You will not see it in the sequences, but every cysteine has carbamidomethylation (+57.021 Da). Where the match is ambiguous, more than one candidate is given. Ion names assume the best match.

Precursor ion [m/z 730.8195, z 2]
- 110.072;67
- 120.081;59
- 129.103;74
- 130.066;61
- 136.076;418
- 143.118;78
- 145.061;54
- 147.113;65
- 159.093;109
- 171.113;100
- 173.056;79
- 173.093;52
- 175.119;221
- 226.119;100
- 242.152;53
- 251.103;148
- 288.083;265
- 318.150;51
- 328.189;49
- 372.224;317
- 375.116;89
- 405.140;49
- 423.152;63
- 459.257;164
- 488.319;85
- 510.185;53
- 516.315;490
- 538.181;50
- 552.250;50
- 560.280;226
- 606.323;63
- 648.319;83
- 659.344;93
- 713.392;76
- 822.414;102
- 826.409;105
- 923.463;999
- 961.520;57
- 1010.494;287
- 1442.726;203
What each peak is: {"y8": 923.463, "imm(Y)": 136.076, "y3": 372.224, "y9": 1010.494, "b3": 288.083, "y4": 459.257, "int. YS": 251.103, "y7": 826.409, "int. PQ": 226.119, "b2": 173.056, "y1-H2O": 129.103, "y1": 147.113, "y5": 606.323, "imm(F)": 120.081, "a2": 145.061, "a5": 510.185, "b5": 538.181}
First choice: GDDYSPGYFSPQK (99%)
Modified residues: none
Precursor mass error: -0.8 ppm
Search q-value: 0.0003
Measured neutral mass: 1459.624 Da

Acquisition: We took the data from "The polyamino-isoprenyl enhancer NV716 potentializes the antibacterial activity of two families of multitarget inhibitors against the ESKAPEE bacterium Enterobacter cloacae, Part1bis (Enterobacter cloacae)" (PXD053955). The biological source of the sample is Enterobacter cloacae. Conditions of this sample: strain: ATCC 23355; material: cell lysate; extract: streptavidin enrichment of click-labelled proteins. Peptides were produced with trypsin as the protease. Which instrument? Q Exactive Plus. Fragment peaks have been charge-reduced to 1+ wherever their charge could be determined.